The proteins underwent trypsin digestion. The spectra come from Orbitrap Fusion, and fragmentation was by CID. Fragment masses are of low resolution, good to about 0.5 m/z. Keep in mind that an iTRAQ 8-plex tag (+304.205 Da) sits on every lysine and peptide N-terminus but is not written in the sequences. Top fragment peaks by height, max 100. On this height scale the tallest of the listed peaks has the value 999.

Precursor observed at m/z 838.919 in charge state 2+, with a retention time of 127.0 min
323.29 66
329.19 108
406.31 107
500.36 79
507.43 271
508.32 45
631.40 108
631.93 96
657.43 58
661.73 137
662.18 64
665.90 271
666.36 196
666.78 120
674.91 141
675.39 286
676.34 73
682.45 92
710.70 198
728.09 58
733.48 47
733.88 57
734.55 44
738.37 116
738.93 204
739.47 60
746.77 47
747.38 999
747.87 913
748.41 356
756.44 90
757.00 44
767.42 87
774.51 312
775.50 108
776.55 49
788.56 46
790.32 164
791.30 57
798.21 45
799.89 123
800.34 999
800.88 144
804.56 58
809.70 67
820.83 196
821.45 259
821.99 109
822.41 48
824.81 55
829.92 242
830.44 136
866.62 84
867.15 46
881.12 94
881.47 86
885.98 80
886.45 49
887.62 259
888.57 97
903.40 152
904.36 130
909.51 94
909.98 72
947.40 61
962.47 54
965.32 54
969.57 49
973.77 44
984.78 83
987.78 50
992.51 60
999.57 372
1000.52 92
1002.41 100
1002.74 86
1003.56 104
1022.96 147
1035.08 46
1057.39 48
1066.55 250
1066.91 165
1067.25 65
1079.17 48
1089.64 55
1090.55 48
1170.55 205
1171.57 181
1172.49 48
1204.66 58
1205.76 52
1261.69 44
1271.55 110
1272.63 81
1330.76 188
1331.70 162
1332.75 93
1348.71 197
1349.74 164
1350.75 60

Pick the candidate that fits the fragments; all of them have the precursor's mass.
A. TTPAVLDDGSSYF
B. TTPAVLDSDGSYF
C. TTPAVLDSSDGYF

B
b and y ions matched to peaks: 14 for A, 16 for B and 14 for C.

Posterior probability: 99%
Ion assignments: y_2 = 329.19; y_7 = 790.32; y_8 = 903.40; y_9 = 1002.41; y_11 = 1170.55; y_12 = 1271.55; b_1 = 406.31; b_2 = 507.43; b_5 = 774.51; b_6 = 887.62; b_7 = 1002.74; b_8 = 1089.64; b_9 = 1204.66; b_10 = 1261.69; b_11 = 1348.71; b_4-H2O = 657.43; b_5-H2O = 756.44; b_11-H2O = 1330.76; b_4 or y_6 = 675.39; parent-H2O++ = 829.92; b_2 isotope = 508.32; b_5 isotope = 775.50; y_7 isotope = 791.30; b_6 isotope = 888.57; b_8 isotope = 1090.55; y_11 isotope = 1171.57; b_9 isotope = 1205.76; y_12 isotope = 1272.63; b_11-H2O isotope = 1331.70; b_11 isotope = 1349.74